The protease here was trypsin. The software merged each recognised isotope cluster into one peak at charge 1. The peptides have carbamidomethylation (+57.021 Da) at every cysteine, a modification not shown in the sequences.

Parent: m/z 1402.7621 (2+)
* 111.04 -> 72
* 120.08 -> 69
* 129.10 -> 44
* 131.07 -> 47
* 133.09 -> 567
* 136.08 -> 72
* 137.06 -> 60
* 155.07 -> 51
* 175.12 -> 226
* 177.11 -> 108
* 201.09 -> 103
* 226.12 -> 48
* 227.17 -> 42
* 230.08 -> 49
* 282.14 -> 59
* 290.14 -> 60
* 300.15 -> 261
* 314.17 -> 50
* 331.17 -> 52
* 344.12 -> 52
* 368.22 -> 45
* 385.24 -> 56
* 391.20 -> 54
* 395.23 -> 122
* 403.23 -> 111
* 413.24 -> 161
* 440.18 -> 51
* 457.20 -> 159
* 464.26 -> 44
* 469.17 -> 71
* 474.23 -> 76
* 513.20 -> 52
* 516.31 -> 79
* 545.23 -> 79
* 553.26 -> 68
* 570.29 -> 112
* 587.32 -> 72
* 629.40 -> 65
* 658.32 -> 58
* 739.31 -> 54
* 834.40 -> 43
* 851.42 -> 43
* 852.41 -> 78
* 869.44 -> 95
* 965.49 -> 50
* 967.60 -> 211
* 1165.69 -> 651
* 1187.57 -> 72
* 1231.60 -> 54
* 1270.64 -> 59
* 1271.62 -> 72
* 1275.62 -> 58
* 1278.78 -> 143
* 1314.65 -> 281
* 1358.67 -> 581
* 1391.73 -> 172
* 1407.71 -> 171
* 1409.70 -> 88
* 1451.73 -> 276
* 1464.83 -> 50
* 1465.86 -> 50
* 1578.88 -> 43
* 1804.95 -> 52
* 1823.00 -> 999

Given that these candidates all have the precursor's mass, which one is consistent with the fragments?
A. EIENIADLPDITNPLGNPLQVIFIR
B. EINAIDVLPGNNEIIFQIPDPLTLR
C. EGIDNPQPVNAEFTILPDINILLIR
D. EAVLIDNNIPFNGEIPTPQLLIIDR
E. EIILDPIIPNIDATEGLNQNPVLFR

D, EAVLIDNNIPFNGEIPTPQLLIIDR. In terms of matched b and y ions, the counts are 1 for A, 1 for B, 2 for C, 15 for D and 1 for E.

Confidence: firm, 99%
Fragment matches: imm(F) (120.08); y1 (175.12); b2 (201.09); int(PQ) (226.12); int(LI) (227.17); int(DN) (230.08); b3-H2O (282.14); y2 (290.14); b3 (300.15); int(DNN) (344.12); a4 (385.24); b4-H2O (395.23); y3 (403.23); b4 (413.24); int(IDNN) (457.20); y4 (516.31); int(PFNGE) (545.23); y5 (629.40); int(PFNGEI) (658.32); b8-H2O (851.42); b8-NH3 (852.41); b8 (869.44); b9-NH3 (965.49); y8 (967.60); y10 (1165.69); y11 (1278.78); y13 (1464.83); y14 (1578.88); y16 (1823.00)